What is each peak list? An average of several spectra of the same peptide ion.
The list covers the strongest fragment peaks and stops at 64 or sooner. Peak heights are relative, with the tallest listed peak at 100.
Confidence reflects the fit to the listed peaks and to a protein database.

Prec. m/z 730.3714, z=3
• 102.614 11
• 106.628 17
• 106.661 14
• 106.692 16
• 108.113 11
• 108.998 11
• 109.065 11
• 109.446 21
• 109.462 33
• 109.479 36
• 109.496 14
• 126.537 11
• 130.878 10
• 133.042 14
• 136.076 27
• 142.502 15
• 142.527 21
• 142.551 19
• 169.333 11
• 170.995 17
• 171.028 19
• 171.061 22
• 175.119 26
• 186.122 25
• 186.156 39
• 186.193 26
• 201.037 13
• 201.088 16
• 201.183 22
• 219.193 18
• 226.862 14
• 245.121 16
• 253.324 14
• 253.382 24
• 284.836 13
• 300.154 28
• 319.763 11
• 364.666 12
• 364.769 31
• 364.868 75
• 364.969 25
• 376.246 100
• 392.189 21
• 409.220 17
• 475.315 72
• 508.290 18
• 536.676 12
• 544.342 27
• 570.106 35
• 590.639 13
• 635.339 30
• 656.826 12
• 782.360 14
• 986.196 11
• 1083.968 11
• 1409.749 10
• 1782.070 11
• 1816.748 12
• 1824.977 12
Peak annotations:
175.119  y1+ +R
409.220  y3+ +FS
508.290  y4+ +V
376.246  b1+ +[iTRAQ8plex]-A
475.315  b2+ +V
635.339  b3+ +C[Carbamidomethyl]
782.360  b4+ +M[Oxidation]
245.121  y2-NH3+
392.189  y3-NH3+
300.154  internal-VAE
133.042  immonium C(cam)
Interpretation: [iTRAQ8plex]-AVC[Carbamidomethyl]M[Oxidation]ISNNTAVAEVFSR - 90%
PTMs: an iTRAQ 8-plex tag on the N-terminus, carbamidomethylation on C3 and oxidation on M4
Monoisotopic mass: 2188.0923 Da
Intensity explained: 28%
Order taken from the database: I5-E13, F15-S16

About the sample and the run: Sample origin: Arabidopsis thaliana. The experiment used HCD for fragmentation.